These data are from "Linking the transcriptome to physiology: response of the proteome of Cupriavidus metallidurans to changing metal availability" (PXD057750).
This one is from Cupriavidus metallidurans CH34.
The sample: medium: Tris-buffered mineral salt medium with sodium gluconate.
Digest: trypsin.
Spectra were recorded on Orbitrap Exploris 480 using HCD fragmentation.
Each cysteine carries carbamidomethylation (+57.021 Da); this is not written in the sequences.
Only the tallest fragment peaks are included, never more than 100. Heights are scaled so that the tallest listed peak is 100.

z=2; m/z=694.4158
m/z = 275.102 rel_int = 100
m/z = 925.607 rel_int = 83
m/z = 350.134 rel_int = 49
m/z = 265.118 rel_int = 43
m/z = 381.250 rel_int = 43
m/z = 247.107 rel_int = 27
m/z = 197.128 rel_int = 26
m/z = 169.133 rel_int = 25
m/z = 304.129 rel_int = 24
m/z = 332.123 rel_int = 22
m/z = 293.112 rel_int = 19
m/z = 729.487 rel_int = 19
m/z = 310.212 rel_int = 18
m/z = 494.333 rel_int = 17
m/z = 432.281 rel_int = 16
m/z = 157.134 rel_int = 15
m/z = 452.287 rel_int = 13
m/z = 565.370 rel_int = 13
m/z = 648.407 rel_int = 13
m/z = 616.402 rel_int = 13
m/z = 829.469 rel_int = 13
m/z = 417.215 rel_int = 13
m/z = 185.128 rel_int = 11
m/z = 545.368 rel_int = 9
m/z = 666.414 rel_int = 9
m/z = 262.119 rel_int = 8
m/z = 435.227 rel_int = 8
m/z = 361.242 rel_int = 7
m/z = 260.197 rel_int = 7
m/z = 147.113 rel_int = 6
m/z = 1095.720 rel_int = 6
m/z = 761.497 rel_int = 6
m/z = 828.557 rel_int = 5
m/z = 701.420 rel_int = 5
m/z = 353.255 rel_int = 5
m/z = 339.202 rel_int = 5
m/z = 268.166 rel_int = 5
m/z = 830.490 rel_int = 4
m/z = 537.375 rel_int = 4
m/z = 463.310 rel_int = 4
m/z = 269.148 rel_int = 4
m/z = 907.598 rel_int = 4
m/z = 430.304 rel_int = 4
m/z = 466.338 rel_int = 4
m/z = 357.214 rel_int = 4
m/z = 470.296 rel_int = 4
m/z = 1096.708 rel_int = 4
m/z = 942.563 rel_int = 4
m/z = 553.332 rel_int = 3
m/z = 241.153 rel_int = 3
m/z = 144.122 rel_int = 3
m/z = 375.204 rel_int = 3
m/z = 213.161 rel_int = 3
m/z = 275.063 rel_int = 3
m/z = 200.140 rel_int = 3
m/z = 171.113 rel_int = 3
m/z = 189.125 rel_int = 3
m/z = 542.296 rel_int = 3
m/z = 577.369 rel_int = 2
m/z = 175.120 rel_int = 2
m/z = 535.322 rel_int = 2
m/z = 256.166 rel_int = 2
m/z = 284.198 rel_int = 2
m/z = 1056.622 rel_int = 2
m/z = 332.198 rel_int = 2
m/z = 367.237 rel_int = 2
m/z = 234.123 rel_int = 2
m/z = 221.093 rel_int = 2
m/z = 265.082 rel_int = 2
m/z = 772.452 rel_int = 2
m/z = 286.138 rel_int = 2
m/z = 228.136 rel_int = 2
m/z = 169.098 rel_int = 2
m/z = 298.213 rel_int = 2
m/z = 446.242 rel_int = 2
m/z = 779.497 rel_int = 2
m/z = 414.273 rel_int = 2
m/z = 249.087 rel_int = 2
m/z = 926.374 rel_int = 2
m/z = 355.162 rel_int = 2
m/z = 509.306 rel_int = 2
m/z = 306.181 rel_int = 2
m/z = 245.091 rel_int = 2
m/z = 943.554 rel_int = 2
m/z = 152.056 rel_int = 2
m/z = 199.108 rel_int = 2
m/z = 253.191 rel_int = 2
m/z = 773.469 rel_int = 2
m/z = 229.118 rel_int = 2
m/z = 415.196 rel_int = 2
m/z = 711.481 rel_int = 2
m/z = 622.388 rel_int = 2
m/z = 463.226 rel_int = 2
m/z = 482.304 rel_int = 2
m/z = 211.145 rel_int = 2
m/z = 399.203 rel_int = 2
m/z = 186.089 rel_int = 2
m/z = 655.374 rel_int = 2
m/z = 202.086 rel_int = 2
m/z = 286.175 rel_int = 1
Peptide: EYGIPVIAIATLK 99%
Precursor error: +3.5 ppm | Bond coverage: 11 of 12 | Protein match: Orotate phosphoribosyltransferase (pyrE, Q1LS40) | Location: 183-195
Assigned peaks: {"y1": 147.113, "int PV-28": 169.133, "int GI": 171.113, "int PV": 197.128, "int IP": 211.145, "int VI": 213.161, "int YG": 221.093, "int AIA": 256.166, "y2": 260.197, "a2": 265.118, "int GIP": 268.166, "b2-18": 275.102, "int VIA": 284.198, "int IAT": 286.175, "b2": 293.112, "int IAI": 298.213, "int IPV": 310.212, "b3-18": 332.123, "b3": 350.134, "int AIAT": 357.214, "y3": 361.242, "int GIPV": 367.237, "int PVIA": 381.250, "y4-18": 414.273, "y4": 432.281, "a4": 435.227, "b4": 463.226, "y9^2": 463.310, "int PVIAI": 494.333, "y5": 545.368, "int PVIAIA": 565.370, "y6": 616.402, "y7-18": 711.481, "y7": 729.487, "y8": 828.557, "y9-18": 907.598, "y9": 925.607, "y11": 1095.720}
Likely also present: AIFNLGAGVDGILK (2+, m/z 694.40): b2 185.128, b3 332.198, y4 430.304, b4 446.242, y7 701.420, y8 772.452, y10 942.563